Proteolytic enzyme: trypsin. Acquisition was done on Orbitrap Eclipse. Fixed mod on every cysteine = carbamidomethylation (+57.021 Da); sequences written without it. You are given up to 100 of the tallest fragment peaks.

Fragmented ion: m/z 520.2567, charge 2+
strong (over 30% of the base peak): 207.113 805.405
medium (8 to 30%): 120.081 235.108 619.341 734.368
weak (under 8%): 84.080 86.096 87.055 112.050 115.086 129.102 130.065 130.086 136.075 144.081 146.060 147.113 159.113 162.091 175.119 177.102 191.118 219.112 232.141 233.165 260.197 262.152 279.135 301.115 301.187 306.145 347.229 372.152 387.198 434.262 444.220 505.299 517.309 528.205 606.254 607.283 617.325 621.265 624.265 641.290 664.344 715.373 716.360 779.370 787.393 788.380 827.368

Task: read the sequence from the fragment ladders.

The precursor sits at m/z 520.2567 with charge 2+, so the neutral mass is 1038.499 Da.

y ions: C-terminus first, starting mass water plus a proton (19.018):
y1 147.113: +128.095 = K
y2 260.197: +113.084 = L/I
y3 347.229: +87.032 = S
y4 434.262: +87.033 = S
y5 505.299: +71.037 = A
y6 619.341: +114.042 = N
y7 734.368: +115.027 = D
y8 805.405: +71.037 = A
The last y ion falls 234.10 short of MH+, which corresponds to a gap that may be A + Y, or F + S, or H + P (this step gives no order)

The b series goes from the N-terminus, and its starting value is a proton (1.007):
b2 235.108: +234.101 = a gap that may be A + Y, or F + S, or H + P (this step gives no order)
b3 306.145: +71.037 = A
b(n) 606.254: +300.109 = a gap that may be H + Y, or N + W (this step gives no order)

Putting the steps together: [gap 234.101]ADNASSLK. This is not a full sequence. Read L as L or I.

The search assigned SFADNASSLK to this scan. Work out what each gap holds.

- SF: calculated 234.100, observed 234.101
Peptide mass: 1038.498 Da (calculated).

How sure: 0.99
What each peak is: 84.080 -> imm K-NH3; 86.096 -> imm L/I; 87.055 -> imm N; 120.081 -> imm F; 129.102 -> y1-H2O; 130.086 -> y1-NH3; 147.113 -> y1; 191.118 -> internal-FA-CO; 207.113 -> a2; 219.112 -> internal-FA; 235.108 -> b2; 260.197 -> y2; 301.115 -> internal-ADN; 306.145 -> b3; 347.229 -> y3; 372.152 -> internal-ADNA; 434.262 -> y4; 505.299 -> y5; 606.254 -> b6; 619.341 -> y6; 716.360 -> y7-H2O; 734.368 -> y7; 787.393 -> y8-H2O; 788.380 -> y8-NH3; 805.405 -> y8